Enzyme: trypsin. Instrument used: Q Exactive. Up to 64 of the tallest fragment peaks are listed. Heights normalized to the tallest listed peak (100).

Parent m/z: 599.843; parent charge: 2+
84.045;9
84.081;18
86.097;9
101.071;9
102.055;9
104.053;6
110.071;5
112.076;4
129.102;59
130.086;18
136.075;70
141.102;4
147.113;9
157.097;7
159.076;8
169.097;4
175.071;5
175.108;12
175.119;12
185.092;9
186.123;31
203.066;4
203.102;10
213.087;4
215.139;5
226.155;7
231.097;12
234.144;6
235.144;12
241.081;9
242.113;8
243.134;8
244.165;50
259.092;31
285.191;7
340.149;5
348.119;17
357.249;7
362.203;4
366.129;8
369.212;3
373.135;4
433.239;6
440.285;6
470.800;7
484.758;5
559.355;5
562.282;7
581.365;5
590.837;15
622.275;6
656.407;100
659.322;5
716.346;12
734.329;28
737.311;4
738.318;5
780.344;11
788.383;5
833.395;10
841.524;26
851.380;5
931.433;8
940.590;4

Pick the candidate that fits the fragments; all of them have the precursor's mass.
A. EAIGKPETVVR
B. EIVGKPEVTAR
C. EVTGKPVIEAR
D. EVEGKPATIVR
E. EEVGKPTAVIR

Answer E: EEVGKPTAVIR.

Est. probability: 0.99
Ion assignments: 84.05 -> imm E-H2O; 84.08 -> imm K-NH3; 86.10 -> imm L/I; 102.06 -> a1; 175.12 -> y1; 231.10 -> a2; 241.08 -> b2-H2O; 259.09 -> b2; 285.19 -> internal VGK; 340.15 -> b3-H2O; 369.21 -> internal PTAV; 470.80 -> y9++; 559.36 -> y5; 590.84 -> precursor-H2O++; 656.41 -> y6; 841.52 -> y8; 940.59 -> y9